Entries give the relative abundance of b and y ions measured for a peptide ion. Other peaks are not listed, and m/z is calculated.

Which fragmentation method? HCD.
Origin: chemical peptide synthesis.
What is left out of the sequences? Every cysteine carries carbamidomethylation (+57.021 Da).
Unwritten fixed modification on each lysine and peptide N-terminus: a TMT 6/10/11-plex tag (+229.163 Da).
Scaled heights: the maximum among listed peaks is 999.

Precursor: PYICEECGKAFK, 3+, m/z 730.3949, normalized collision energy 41
• 327.223=60 <b1+>
• 376.276=999 <y1+>
• 490.286=969 <b2+>
• 504.834=120 <y5++>
• 523.344=470 <y2+>
• 584.849=130 <y6++>
• 594.381=569 <y3+>
• 603.370=549 <b3+>
• 649.371=150 <y7++>
• 713.892=60 <y8++>
• 763.401=240 <b4+>
• 793.907=200 <y9++>
• 798.402=150 <b9++>
• 833.920=80 <b10++>
• 850.449=110 <y10++>
• 892.444=250 <b5+>
• 931.981=70 <y11++>
• 1008.661=100 <y5+>
• 1021.486=190 <b6+>
• 1168.691=120 <y6+>
• 1181.517=80 <b7+>
• 1238.538=80 <b8+>
• 1297.734=110 <y7+>
• 1586.807=110 <y9+>

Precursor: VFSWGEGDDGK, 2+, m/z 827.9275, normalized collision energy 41
• 329.239=999 <b1+>
• 376.276=200 <y1+>
• 433.297=929 <y2+>
• 476.307=500 <b2+>
• 548.324=290 <y3+>
• 563.339=470 <b3+>
• 663.351=50 <y4+>
• 720.373=190 <y5+>
• 749.418=70 <b4+>
• 806.440=90 <b5+>
• 849.415=70 <y6+>
• 906.437=230 <y7+>
• 935.482=70 <b6+>
• 992.504=20 <b7+>
• 1092.516=80 <y8+>
• 1107.531=60 <b8+>
• 1179.548=60 <y9+>
• 1222.558=60 <b9+>
• 1326.616=60 <y10+>

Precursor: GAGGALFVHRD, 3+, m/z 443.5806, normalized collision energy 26
• 120.081=370 <Imm-F>
• 214.106=70 <y3++>
• 263.640=100 <y4++>
• 290.146=60 <y2+>
• 337.174=180 <y5++>
• 358.229=10 <b2+>
• 393.716=70 <y6++>
• 415.250=20 <b3+>
• 427.205=460 <y3+>
• 472.272=250 <b4+>
• 526.273=559 <y4+>
• 543.309=999 <b5+>
• 656.393=569 <b6+>
• 673.342=559 <y5+>
• 786.426=50 <y6+>
• 803.461=140 <b7+>
• 902.530=20 <b8+>

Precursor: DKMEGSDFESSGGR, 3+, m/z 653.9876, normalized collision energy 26
• 175.119=100 <y1+>
• 289.162=10 <y3+>
• 345.197=150 <b1+>
• 351.731=70 <b2++>
• 376.194=30 <y4+>
• 417.251=110 <b3++>
• 463.226=250 <y5+>
• 481.773=410 <b4++>
• 510.283=60 <b5++>
• 553.799=80 <b6++>
• 592.269=50 <y6+>
• 611.313=999 <b7++>
• 684.847=140 <b8++>
• 739.337=440 <y7+>
• 749.368=480 <b9++>
• 792.884=90 <b10++>
• 808.383=280 <y13++>
• 836.400=60 <b11++>
• 854.364=30 <y8+>
• 864.911=100 <b12++>
• 893.422=170 <b13++>
• 998.417=180 <y10+>
• 1127.460=20 <y11+>
• 1258.500=20 <y12+>

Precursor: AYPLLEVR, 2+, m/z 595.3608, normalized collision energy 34
• 175.119=340 <y1+>
• 274.187=999 <y2+>
• 301.207=230 <b1+>
• 403.230=10 <y3+>
• 464.271=340 <b2+>
• 516.314=20 <y4+>
• 561.323=20 <b3+>
• 629.398=10 <y5+>
• 674.407=200 <b4+>
• 726.451=170 <y6+>
• 787.492=130 <b5+>
• 889.514=90 <y7+>
• 916.534=330 <b6+>
• 1015.603=40 <b7+>

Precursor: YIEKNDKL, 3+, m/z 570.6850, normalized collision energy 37
• 393.234=466 <b1+>
• 489.360=866 <y2+>
• 496.813=67 <b4++>
• 506.318=200 <b2+>
• 538.347=200 <y5++>
• 553.834=133 <b5++>
• 602.869=266 <y6++>
• 604.387=133 <y3+>
• 611.348=999 <b6++>
• 635.360=200 <b3+>
• 659.411=466 <y7++>
• 718.430=133 <y4+>

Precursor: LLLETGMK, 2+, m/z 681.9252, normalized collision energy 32
• 343.254=999 <b1+>
• 376.276=400 <y1+>
• 456.338=909 <b2+>
• 507.316=110 <y2+>
• 564.338=440 <y3+>
• 569.422=549 <b3+>
• 665.385=749 <y4+>
• 698.465=669 <b4+>
• 794.428=659 <y5+>
• 799.513=240 <b5+>
• 856.534=170 <b6+>
• 907.512=839 <y6+>
• 987.575=180 <b7+>
• 1020.596=839 <y7+>

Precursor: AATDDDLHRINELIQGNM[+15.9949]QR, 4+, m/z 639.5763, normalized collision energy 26
• 175.119=10 <y1+>
• 303.178=20 <y2+>
• 311.142=30 <y5++>
• 375.172=150 <y6++>
• 431.714=80 <y7++>
• 450.213=10 <y3+>
• 527.600=609 <b12+++>
• 534.762=10 <b8++>
• 564.256=60 <y4+>
• 565.295=999 <b13+++>
• 588.319=60 <b4+>
• 602.990=300 <b14+++>
• 612.812=30 <b9++>
• 618.320=30 <y15+++>
• 621.277=490 <y5+>
• 645.676=370 <b15+++>
• 656.662=30 <y16+++>
• 664.683=80 <b16+++>
• 702.697=10 <b17+++>
• 703.346=30 <b5+>
• 726.376=30 <b11++>
• 749.336=639 <y6+>
• 751.709=30 <b18+++>
• 752.366=10 <y19+++>
• 790.897=390 <b12++>
• 794.395=10 <b19+++>
• 812.920=40 <y13++>
• 818.373=100 <b6+>
• 847.439=979 <b13++>
• 862.420=140 <y7+>
• 903.981=490 <b14++>
• 968.010=40 <b15++>

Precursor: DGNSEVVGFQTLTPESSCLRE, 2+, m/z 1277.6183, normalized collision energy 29
• 304.162=60 <y2+>
• 345.197=629 <b1+>
• 402.219=60 <b2+>
• 516.262=240 <b3+>
• 603.294=160 <b4+>
• 732.336=500 <b5+>
• 751.340=270 <y6+>
• 831.405=629 <b6+>
• 930.473=719 <b7+>
• 977.436=999 <y8+>
• 987.494=190 <b8+>
• 1078.483=390 <y9+>
• 1134.563=250 <b9+>
• 1191.567=140 <y10+>
• 1204.092=120 <b20++>
• 1262.621=190 <b10+>
• 1292.615=190 <y11+>
• 1363.669=80 <b11+>
• 1420.674=140 <y12+>
• 1476.753=170 <b12+>
• 1567.742=60 <y13+>
• 1577.801=250 <b13+>
• 1624.764=310 <y14+>
• 1723.832=90 <y15+>

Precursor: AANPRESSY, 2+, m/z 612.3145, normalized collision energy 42
• 182.081=160 <y1+>
• 269.113=120 <y2+>
• 301.207=180 <b1+>
• 370.224=130 <b5++>
• 372.244=250 <b2+>
• 434.746=50 <b6++>
• 478.262=20 <b7++>
• 486.287=999 <b3+>
• 521.778=70 <b8++>
• 583.340=60 <b4+>
• 641.289=20 <y5+>
• 738.342=240 <y6+>
• 852.385=60 <y7+>
• 923.422=190 <y8+>

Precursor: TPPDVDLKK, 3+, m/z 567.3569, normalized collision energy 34
• 331.218=519 <b1+>
• 367.270=30 <y2++>
• 376.276=80 <y1+>
• 423.812=759 <y3++>
• 481.326=40 <y4++>
• 530.860=500 <y5++>
• 588.374=60 <y6++>
• 636.900=150 <y7++>
• 640.350=190 <b4+>
• 662.897=30 <b8++>
• 685.426=999 <y8++>
• 733.534=20 <y2+>
• 846.618=20 <y3+>
• 854.446=110 <b6+>
• 961.645=10 <y4+>
• 1272.793=10 <y7+>

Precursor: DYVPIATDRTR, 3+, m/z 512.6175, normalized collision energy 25
• 175.119=160 <y1+>
• 216.638=999 <y3++>
• 274.151=10 <y4++>
• 276.167=40 <y2+>
• 324.675=50 <y5++>
• 345.197=110 <b1+>
• 360.193=80 <y6++>
• 432.268=30 <y3+>
• 465.262=210 <y8++>
• 508.260=230 <b2+>
• 514.796=10 <y9++>
• 547.295=20 <y4+>
• 596.328=130 <y10++>
• 607.329=689 <b3+>
• 630.843=60 <b9++>
• 648.342=50 <y5+>
• 681.367=120 <b10++>
• 719.379=90 <y6+>
• 817.466=90 <b5+>
• 832.464=10 <y7+>
• 888.503=30 <b6+>
• 929.516=40 <y8+>
• 1104.578=190 <b8+>